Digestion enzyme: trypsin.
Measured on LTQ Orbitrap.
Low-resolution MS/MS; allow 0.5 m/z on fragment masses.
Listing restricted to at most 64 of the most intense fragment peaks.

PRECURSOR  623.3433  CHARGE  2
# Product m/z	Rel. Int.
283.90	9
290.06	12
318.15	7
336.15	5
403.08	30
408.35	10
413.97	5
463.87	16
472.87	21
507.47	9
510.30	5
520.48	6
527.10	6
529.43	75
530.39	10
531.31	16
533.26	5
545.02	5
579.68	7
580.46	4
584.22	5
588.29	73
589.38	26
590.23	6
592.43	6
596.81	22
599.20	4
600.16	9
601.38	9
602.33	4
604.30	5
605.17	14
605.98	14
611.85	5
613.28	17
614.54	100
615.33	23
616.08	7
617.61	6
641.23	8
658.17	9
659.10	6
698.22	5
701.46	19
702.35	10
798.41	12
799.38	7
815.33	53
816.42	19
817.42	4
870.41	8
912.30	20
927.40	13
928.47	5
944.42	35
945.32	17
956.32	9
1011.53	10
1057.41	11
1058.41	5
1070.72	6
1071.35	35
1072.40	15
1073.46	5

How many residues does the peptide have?
11 residues in total.

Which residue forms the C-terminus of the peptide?
Arginine, symbol R.

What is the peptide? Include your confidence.
STIENLGKLDR, probability 0.99

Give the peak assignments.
{"precursor-H2O++": 614.54, "y9++": 529.43, "y5": 588.29, "y7": 815.33, "b10": 1071.35, "y8": 944.42, "y3": 403.08, "y5 M+1": 589.38, "y8++": 472.87, "y6": 701.46, "y7 M+1": 816.42, "y8 M+1": 945.32, "y4": 531.31, "b10 M+1": 1072.40, "y8-NH3": 927.40, "y7-NH3": 798.41, "y2": 290.06, "y9": 1057.41, "y6 M+1": 702.35, "y7++": 408.35, "b6": 658.17, "b9": 956.32, "b3-H2O": 283.90, "b6-NH3": 641.23, "y7-NH3 M+1": 799.38, "b5-H2O": 527.10, "b5": 545.02, "y9 M+1": 1058.41, "b7-NH3": 698.22}

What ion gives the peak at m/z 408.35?
The signal at m/z 408.35 is annotated y7++: the last 7 residues (NLGKLDR), charge 2+.